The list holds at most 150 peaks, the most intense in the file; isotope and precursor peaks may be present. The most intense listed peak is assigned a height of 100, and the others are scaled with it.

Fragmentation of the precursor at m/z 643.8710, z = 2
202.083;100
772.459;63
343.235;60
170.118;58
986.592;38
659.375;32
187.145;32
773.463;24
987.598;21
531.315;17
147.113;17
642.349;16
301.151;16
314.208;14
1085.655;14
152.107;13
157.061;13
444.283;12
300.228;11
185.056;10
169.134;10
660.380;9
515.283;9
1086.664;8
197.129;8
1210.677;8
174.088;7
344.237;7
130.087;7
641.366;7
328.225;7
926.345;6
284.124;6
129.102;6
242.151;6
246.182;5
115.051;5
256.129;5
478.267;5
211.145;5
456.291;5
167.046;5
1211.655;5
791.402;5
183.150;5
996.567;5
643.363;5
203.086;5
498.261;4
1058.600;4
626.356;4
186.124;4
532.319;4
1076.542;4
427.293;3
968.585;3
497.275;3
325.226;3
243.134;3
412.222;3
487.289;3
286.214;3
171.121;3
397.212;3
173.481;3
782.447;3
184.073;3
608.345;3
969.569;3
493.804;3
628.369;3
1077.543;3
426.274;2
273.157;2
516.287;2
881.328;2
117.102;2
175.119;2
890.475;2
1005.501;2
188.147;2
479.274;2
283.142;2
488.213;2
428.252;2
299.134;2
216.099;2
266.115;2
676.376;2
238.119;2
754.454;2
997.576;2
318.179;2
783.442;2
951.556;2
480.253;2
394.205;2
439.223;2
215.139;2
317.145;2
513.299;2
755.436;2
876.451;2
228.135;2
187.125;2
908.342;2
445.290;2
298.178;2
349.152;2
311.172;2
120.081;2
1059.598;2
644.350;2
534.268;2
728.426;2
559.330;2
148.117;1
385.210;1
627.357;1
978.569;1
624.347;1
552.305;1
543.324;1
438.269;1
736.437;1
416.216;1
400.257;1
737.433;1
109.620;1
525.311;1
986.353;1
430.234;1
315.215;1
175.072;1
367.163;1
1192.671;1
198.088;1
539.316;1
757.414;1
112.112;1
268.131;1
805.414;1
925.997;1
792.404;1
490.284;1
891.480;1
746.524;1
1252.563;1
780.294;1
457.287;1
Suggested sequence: SNVK(+86.04)IQSTPVK - fairly high, 90%
Modifications: hydroxyisobutyrylation on K4
Mass error: +2.5 ppm
Backbone bonds with an ion: 9 of 10
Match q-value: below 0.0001
From protein: Ras-related protein Rab-1A (Rab1a, P62821)
Protein's organism: Mus musculus
Labelled peaks: b2 202.083; y7 772.459; y3 343.235; y8 986.592; y6 659.375; y7+i 773.463; y8+i 987.598; y5 531.315; y1 147.113; b3 301.151; int(VK(+86.04)) 314.208; y9 1085.655; y4 444.283; int(K(+86.04)I-CO) 300.228; b2-NH3 185.056; int(PV-CO) 169.134; y6+i 660.380; b4 515.283; y9+i 1086.664; int(PV) 197.129; a2 174.088; y3+i 344.237; y1-NH3 130.087; y6-H2O 641.366; int(K(+86.04)I) 328.225; b3-NH3 284.124; y1-H2O 129.102; int(IQ) 242.151; y2 246.182; b2+i 203.086; b4-NH3 498.261; y5+i 532.319; int(VK(+86.04)I) 427.293; y8-H2O 968.585; b4-H2O 497.275; y3-H2O 325.226; a4 487.289; int(VK(+86.04)-CO) 286.214; b2-H2O 184.073; y8-NH3 969.569; y8²⁺ 493.804; b5 628.369; y4-H2O 426.274; a3 273.157; b4+i 516.287; b3-H2O 283.142; int(NVK(+86.04)) 428.252; int(QST-H2O) 299.134; int(QS) 216.099; y7-H2O 754.454; int(QST) 317.145; y7-NH3 755.436; y4+i 445.290; int(TPV) 298.178; y1+i 148.117; int(STPV) 385.210; int(IQST) 430.234; int(VK(+86.04))+i 315.215; int(QS-H2O) 198.088

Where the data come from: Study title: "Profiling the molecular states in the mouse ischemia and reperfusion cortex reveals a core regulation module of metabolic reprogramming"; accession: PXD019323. Biological source: Mus musculus. The enzyme used for digestion was trypsin. The mass spectrometer used was Q Exactive Plus, with HCD as the fragmentation method.